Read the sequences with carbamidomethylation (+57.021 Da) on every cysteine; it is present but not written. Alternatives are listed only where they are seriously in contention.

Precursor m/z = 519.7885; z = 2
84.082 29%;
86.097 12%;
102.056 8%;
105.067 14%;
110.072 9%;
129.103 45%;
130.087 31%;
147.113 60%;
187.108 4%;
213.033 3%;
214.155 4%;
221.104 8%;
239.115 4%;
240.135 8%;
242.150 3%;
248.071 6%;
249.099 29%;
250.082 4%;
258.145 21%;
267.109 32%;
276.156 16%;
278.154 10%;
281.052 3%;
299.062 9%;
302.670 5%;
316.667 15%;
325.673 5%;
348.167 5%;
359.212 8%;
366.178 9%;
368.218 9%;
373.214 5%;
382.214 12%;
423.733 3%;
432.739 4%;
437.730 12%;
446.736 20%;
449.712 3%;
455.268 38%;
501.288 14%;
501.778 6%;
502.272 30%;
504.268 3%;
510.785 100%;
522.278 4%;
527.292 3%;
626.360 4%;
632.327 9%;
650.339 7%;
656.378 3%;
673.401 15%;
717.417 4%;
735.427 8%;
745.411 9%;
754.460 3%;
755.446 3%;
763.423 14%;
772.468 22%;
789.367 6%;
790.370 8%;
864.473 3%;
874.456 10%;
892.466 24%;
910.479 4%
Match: EHVRQLEK
Estimated confidence: 0.99
Modifications: none | Theoretical neutral mass: 1037.5618 Da | Precursor error: +0.6 ppm | Share of listed intensity explained: 78% | From protein: 26S proteasome non-ATPase regulatory subunit 3 (Psmd3, P14685) | Organism: Mus musculus | Measured neutral mass: 1037.562 Da
Annotated peaks: 84.082 (imm(K-NH3)), 86.097 (imm(L/I)), 102.056 (a1), 110.072 (imm(H)), 129.103 (y1-H2O), 130.087 (y1-NH3), 147.113 (y1), 214.155 (int QL-CO), 239.115 (a2), 242.150 (int QL), 249.099 (b2-H2O), 258.145 (y2-H2O), 267.109 (b2), 276.156 (y2), 316.667 (b5-H2O^2), 325.673 (b5^2), 348.167 (b3-H2O), 366.178 (b3), 382.214 (b6^2), 437.730 (b7-H2O^2), 446.736 (b7^2), 455.268 (y7^2), 504.268 (b4-H2O), 510.785 (p-H2O^2), 522.278 (b4), 527.292 (int RQLE), 632.327 (b5-H2O), 650.339 (b5), 656.378 (y5-NH3), 673.401 (y5), 735.427 (a6), 745.411 (b6-H2O), 754.460 (y6-H2O), 755.446 (y6-NH3), 763.423 (b6), 772.468 (y6), 864.473 (a7), 874.456 (b7-H2O), 892.466 (b7)

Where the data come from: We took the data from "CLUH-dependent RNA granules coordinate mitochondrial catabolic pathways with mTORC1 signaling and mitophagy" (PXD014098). Taxon: Mus musculus. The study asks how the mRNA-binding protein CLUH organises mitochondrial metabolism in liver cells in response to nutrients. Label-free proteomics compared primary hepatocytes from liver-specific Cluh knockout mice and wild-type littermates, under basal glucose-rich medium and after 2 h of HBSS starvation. Sample conditions: material: primary hepatocytes; genotype: liver-specific Cluh knockout. Proteins were cut into peptides with trypsin. Instrument used: Q Exactive. Fragmentation used: HCD.